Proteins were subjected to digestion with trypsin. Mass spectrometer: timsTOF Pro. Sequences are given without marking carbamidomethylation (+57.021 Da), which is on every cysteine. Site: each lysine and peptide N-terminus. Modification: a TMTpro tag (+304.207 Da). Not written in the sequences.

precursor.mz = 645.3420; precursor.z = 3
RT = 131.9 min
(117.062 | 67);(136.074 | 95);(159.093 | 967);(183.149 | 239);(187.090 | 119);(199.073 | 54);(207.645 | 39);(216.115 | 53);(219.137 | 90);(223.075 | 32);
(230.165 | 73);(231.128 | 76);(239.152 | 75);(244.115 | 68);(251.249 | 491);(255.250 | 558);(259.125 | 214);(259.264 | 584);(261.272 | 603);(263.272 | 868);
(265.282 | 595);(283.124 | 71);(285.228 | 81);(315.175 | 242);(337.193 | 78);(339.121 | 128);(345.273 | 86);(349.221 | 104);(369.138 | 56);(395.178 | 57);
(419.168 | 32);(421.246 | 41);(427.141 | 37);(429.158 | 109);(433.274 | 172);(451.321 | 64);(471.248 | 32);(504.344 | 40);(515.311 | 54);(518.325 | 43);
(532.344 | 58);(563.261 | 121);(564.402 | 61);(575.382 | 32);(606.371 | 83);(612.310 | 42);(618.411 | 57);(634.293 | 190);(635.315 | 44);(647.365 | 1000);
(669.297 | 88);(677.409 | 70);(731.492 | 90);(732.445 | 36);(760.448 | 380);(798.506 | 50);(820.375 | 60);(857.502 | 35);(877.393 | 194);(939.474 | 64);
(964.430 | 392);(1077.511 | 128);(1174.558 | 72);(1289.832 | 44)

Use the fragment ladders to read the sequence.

Precursor m/z = 645.3420, charge = 3+, neutral mass = 1933.004 Da.

y series read C-terminus first; origin at water plus a proton (19.018):
y 563.261: +544.243 = a gap, not read here
y 634.293: +71.032 = A
y 820.375: +186.082 = W
y 877.393: +57.018 = G
y 964.430: +87.037 = S
y 1077.511: +113.081 = L/I
y 1174.558: +97.047 = P
Last y ion to whole peptide (MH+): 759.45 = a gap, not read here

b series, read from the N-terminus, starting from a proton (1.007):
b1 433.274: +432.267 = Q with the terminal +304.21
b2 532.344: +99.070 = V
b3 647.365: +115.021 = D
b4 760.448: +113.083 = L/I
b5 857.502: +97.054 = P

Partial sequence: QVDLPLSGWA[544.243]. Each L may be isoleucine.

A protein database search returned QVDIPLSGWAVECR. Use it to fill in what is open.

- VEC[Carbamidomethyl]R: calculated 544.243, observed 544.243
The peptide's calculated mass is 1933.005 Da.

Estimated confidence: 99%
Annotated peaks: b(3) at 647.365, Imm-W at 159.093, y(8) at 964.430, b(4) at 760.448, y(7) at 877.393, y(5) at 634.293, b(1) at 433.274, y(9) at 1077.511, y(4) at 563.261, y(10) at 1174.558, y(6) at 820.375, b(2) at 532.344, b(2)-NH3 at 515.311, y(11)-H2O++ at 635.315, PLSGWA internal at 612.310, a(2) at 504.344, b(5) at 857.502